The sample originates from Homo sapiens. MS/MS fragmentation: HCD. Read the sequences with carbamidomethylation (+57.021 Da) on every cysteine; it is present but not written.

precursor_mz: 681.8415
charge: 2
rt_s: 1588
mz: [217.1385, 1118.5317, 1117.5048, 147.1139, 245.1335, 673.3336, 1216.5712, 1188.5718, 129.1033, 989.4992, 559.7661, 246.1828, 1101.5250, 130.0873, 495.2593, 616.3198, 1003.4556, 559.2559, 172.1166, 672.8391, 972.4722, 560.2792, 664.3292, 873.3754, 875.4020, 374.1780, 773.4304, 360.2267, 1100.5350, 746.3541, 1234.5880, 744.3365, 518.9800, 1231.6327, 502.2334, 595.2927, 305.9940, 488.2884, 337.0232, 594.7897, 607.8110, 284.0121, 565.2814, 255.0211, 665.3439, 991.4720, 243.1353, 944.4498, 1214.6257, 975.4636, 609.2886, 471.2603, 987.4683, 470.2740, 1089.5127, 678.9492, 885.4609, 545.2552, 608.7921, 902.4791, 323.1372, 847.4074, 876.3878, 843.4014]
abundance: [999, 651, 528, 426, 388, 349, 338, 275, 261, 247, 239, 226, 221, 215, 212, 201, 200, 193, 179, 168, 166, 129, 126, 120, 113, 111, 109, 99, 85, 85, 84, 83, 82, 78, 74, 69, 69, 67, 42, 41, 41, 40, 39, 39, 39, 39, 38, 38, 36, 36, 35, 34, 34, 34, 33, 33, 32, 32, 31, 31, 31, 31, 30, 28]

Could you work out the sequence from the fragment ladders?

Neutral mass 1361.668 Da (precursor m/z 681.8415, 2+).

y series (read from the C-terminus; start 19.018, water plus a proton):
y1 147.1139: +128.0961 = K
y2 246.1828: +99.0689 = V
y3 360.2267: +114.0439 = N
y4 488.2884: +128.0617 = Q
y6 773.4304: +285.1420 = possibly E + R, or V + W
y7 902.4791: +129.0487 = E
y8 989.4992: +87.0201 = S
y10 1231.6327: +242.1335 = possibly E + L/I, or K + N
Gap between the last y ion and the whole peptide (MH+): 131.04 = M

Start at 1.007 (a proton) and follow the b series from the N-terminus:
b2 245.1335: +244.1262 = possibly F + P, or L/I + M
b3 374.1780: +129.0445 = E
b(n) 746.3541: +372.1761 = a mass that would fit W + W
b(n) 875.4020: +129.0479 = E
b(n) 1003.4556: +128.0536 = Q
b(n) 1117.5048: +114.0492 = N
b(n) 1216.5712: +99.0664 = V
Gap from the last b ion to MH+ - H2O: 128.09 = K

Given the precursor mass, the b ion at 245.1335 and the y ion at 1231.6327 break bonds that are 113.08 apart: L/I
Given the precursor mass, the b ion at 746.3541 and the y ion at 773.4304 break bonds that are 156.10 apart: R

Match = MLESEREQNVK, mass (calc.) = 1361.661 Da. The masses do not tell L from I, so that choice is not read from the ladders.

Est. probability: 99%
Labelled peaks: 217.1385 (a(2)) | 1117.5048 (b(9)) | 147.1139 (y(1)) | 245.1335 (b(2)) | 673.3336 (prec-NH3 2+) | 1216.5712 (b(10)) | 1188.5718 (a(10)) | 129.1033 (y(1)-H2O) | 989.4992 (y(8)) | 246.1828 (y(2)) | 1101.5250 (y(9)-NH3) | 130.0873 (y(1)-NH3) | 495.2593 (y(8) 2+) | 616.3198 (y(10) 2+) | 1003.4556 (b(8)) | 559.2559 (b(9) 2+) | 672.8391 (prec-H2O 2+) | 972.4722 (y(8)-NH3) | 875.4020 (b(7)) | 374.1780 (b(3)) | 773.4304 (y(6)) | 360.2267 (y(3)) | 1100.5350 (y(9)-H2O) | 746.3541 (b(6)) | 1231.6327 (y(10)) | 502.2334 (b(8) 2+) | 488.2884 (y(4)) | 607.8110 (y(10)-NH3 2+) | 243.1353 (LE internal) | 1214.6257 (y(10)-NH3) | 975.4636 (a(8)) | 609.2886 (b(10) 2+ isotope) | 471.2603 (y(4)-NH3) | 470.2740 (y(4)-H2O) | 1089.5127 (a(9)) | 885.4609 (y(7)-NH3) | 608.7921 (b(10) 2+) | 902.4791 (y(7)) | 847.4074 (a(7))